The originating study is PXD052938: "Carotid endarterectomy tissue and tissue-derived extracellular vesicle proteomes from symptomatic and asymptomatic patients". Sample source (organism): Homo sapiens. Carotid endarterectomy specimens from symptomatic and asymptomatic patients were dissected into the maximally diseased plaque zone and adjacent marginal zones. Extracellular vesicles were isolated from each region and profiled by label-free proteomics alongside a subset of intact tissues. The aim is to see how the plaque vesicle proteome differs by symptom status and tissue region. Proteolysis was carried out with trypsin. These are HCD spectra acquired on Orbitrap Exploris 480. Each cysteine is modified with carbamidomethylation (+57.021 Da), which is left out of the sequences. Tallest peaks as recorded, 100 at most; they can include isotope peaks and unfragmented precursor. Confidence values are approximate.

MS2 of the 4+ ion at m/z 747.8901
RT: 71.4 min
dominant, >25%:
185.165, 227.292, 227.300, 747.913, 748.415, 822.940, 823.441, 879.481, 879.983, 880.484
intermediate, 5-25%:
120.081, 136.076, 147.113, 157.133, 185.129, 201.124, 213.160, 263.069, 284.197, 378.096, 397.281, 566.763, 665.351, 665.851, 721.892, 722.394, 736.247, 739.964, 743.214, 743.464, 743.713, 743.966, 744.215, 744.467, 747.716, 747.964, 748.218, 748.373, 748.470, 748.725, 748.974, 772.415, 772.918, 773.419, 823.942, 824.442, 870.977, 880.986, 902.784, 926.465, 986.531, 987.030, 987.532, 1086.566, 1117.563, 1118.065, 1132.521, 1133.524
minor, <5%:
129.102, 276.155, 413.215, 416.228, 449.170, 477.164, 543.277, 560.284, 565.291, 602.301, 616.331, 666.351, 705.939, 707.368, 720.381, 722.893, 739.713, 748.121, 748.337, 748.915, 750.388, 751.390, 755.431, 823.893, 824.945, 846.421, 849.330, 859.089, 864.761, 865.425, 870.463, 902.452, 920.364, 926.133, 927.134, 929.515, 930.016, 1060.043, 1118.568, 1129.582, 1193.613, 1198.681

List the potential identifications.
#1 VLALGSDVDM(ox)DVLTTLSLGDRAAVFHEK (0.99)

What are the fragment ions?
y1: 147.113
y2: 276.155
y3: 413.215
y4: 560.284
y10: 1129.582
y10++: 565.291
y12++: 665.351
y13++: 721.892
y14++: 772.415
y15++: 822.940
y16++: 879.481
y18++: 986.531
y19++: 1060.043
y20++: 1117.563
y24+++: 864.761
y25+++: 902.452
y26+++: 926.133
b2: 213.160
b3: 284.197
b4: 397.281
b8: 755.431
b9: 870.463
b11: 1132.521
y1-H2O: 129.102
a2: 185.165
int. LA-CO: 157.133
int. LA: 185.129
int. LS: 201.124
int. DM(ox): 263.069
int. DM(ox)D: 378.096
int. DVDM(ox): 477.164
imm. F: 120.081
y12++ isotope: 665.851
y12++ 2nd isotope: 666.351
y13++ isotope: 722.394
y13++ 2nd isotope: 722.893
y14++ isotope: 772.918
y14++ 2nd isotope: 773.419
y15++ isotope: 823.441
y15++ 2nd isotope: 823.942
y15++ 3rd isotope: 824.442
y16++ isotope: 879.983
y16++ 2nd isotope: 880.484
y16++ 3rd isotope: 880.986
y26+++ isotope: 926.465
y18++ isotope: 987.030
y18++ 2nd isotope: 987.532
y20++ isotope: 1118.065
y20++ 2nd isotope: 1118.568
b11 isotope: 1133.524

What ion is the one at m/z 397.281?
For m/z 397.281, the assignment is b4: the first 4 residues (VLAL), charge 1+.

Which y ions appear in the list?
y1, y2, y3, y4, y10, y12, y13, y14, y15, y16, y18, y19, y20, y24, y25 and y26.